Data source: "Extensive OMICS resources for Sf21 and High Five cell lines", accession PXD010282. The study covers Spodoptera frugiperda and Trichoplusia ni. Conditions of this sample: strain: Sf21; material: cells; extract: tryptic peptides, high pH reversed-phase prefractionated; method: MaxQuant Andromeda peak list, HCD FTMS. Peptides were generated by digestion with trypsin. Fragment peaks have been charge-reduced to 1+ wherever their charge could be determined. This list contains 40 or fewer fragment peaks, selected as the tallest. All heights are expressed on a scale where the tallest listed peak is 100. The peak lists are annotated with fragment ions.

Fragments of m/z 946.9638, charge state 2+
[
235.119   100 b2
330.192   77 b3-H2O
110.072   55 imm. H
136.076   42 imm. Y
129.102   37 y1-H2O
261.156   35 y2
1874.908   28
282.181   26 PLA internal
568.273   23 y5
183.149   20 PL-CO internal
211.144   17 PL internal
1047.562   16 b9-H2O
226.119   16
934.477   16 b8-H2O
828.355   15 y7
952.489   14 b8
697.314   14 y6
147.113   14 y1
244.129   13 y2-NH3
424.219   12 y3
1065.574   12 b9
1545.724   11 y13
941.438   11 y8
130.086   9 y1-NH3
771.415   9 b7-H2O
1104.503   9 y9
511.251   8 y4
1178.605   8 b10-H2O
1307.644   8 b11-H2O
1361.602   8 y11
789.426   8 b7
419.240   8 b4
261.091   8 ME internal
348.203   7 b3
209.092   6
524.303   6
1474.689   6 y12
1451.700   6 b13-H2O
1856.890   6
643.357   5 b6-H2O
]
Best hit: HPLALEQYLMEGSYNK
Confidence: firm
PTMs: none
Mass error: -0.4 ppm
Bonds covered: 13 of 15
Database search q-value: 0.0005
Observed mass: 1891.913 Da
Order not shown by the fragments: H1-P2, E6-Q7